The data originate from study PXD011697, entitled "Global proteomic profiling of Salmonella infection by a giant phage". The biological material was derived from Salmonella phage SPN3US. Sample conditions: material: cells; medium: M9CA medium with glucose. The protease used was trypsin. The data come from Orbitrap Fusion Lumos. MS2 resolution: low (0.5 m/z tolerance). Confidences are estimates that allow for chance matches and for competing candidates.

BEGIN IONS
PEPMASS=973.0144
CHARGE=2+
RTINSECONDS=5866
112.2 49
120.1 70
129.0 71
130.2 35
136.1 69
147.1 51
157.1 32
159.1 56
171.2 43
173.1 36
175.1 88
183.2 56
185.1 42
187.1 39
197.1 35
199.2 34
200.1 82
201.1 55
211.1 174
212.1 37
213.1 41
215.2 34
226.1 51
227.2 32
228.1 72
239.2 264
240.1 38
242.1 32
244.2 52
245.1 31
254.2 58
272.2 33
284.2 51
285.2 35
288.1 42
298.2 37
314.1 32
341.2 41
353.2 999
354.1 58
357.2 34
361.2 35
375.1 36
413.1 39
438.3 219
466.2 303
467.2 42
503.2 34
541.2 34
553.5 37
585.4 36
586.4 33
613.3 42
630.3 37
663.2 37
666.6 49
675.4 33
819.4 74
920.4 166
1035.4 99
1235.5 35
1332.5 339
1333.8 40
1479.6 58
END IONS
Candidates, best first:
  (+26.02)-VLNIFPSIDTGVC(+57.02)AASVR | 90%
Error: +0.2 ppm
Intensity explained: 63%
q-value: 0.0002
Neutral mass: 1944.014 Da
Ion assignments: 120.1 (immonium F) | 157.1 (y1-H2O) | 175.1 (y1) | 211.1 (a2) | 239.2 (b2) | 353.2 (b3) | 354.1 (b3 isotope) | 361.2 (y3) | 438.3 (a4) | 466.2 (b4) | 467.2 (b4 isotope) | 503.2 (y5) | 585.4 (a5) | 613.3 (b5) | 663.2 (y6) | 819.4 (y8) | 920.4 (y9) | 1035.4 (y10) | 1235.5 (y12) | 1332.5 (y13) | 1479.6 (y14)